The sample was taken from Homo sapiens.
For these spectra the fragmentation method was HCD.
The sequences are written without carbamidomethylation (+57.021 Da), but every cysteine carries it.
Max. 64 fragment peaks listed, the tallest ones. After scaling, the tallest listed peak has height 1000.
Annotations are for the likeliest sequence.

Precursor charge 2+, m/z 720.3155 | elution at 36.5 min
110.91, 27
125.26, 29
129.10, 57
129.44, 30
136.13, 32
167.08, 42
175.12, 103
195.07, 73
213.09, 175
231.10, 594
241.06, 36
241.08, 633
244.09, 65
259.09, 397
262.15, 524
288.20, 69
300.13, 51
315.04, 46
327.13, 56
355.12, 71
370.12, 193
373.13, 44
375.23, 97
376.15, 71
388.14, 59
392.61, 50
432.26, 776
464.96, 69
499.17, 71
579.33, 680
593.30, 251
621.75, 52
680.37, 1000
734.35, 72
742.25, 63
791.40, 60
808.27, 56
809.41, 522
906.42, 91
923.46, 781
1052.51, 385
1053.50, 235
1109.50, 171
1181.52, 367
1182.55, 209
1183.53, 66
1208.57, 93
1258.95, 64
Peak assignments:
| m/z | ion |
|---|---|
| 175.12 | y1 |
| 231.10 | a2 |
| 241.08 | b2-H2O |
| 244.09 | EN internal |
| 259.09 | b2 |
| 262.15 | y2 |
| 370.12 | b3-H2O |
| 375.23 | y3 |
| 388.14 | b3 |
| 432.26 | y4 |
| 499.17 | b4-H2O |
| 579.33 | y5 |
| 680.37 | y6 |
| 742.25 | b6-H2O |
| 791.40 | y7-H2O |
| 809.41 | y7 |
| 906.42 | y8-NH3 |
| 923.46 | y8 |
| 1052.51 | y9 |
| 1181.52 | y10 |
Top hit: EEEENETFGLSR
Probability: 99%
Theoretical neutral mass: 1438.6212 Da
Intensity explained: 76%
Species: Homo sapiens
Residues the ladder does not order: none